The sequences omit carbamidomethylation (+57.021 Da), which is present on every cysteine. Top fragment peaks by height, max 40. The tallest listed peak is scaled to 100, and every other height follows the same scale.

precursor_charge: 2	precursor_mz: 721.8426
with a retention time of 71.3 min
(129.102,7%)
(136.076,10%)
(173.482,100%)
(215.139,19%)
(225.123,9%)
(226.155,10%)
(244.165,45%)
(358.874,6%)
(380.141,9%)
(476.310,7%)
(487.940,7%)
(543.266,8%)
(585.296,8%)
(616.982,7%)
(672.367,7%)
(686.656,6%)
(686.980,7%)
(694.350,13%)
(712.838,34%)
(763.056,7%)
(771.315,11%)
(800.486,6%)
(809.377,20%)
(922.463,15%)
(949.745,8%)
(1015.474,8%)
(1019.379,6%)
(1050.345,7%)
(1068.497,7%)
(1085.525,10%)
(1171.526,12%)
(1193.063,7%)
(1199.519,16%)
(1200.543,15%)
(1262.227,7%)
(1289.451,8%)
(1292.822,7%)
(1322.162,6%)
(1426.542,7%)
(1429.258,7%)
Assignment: ELDYLDGAVSNPK, carrying a sodium ion in place of a proton (+21.982 Da) at an undetermined site (90%)
Identified fragments:
(129.102,7%) = y1-H2O
(136.076,10%) = immonium Y
(173.482,100%) = ?
(215.139,19%) = a2
(225.123,9%) = b2-H2O
(226.155,10%) = y2-H2O
(244.165,45%) = y2
(358.874,6%) = ?
(380.141,9%) = ?
(476.310,7%) = ?
(487.940,7%) = ?
(543.266,8%) = y10++
(585.296,8%) = ?
(616.982,7%) = ?
(672.367,7%) = y7
(686.656,6%) = ?
(686.980,7%) = ?
(694.350,13%) = ?
(712.838,34%) = precursor-H2O++
(763.056,7%) = ?
(771.315,11%) = b6
(800.486,6%) = ?
(809.377,20%) = y8
(922.463,15%) = y9
(949.745,8%) = ?
(1015.474,8%) = ?
(1019.379,6%) = ?
(1050.345,7%) = ?
(1068.497,7%) = y10-NH3
(1085.525,10%) = y10
(1171.526,12%) = a11
(1193.063,7%) = ?
(1199.519,16%) = b11
(1200.543,15%) = y11
(1262.227,7%) = ?
(1289.451,8%) = ?
(1292.822,7%) = ?
(1322.162,6%) = ?
(1426.542,7%) = ?
(1429.258,7%) = ?

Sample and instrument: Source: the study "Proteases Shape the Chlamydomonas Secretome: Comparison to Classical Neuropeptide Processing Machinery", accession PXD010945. The sample originates from Chlamydomonas reinhardtii. Recorded for this sample: material: soluble secretome of mating gametes; extract: SDS-PAGE gel slice, tryptic digest. Proteins were digested with trypsin. Mass spectrometer Orbitrap Fusion, fragmentation HCD.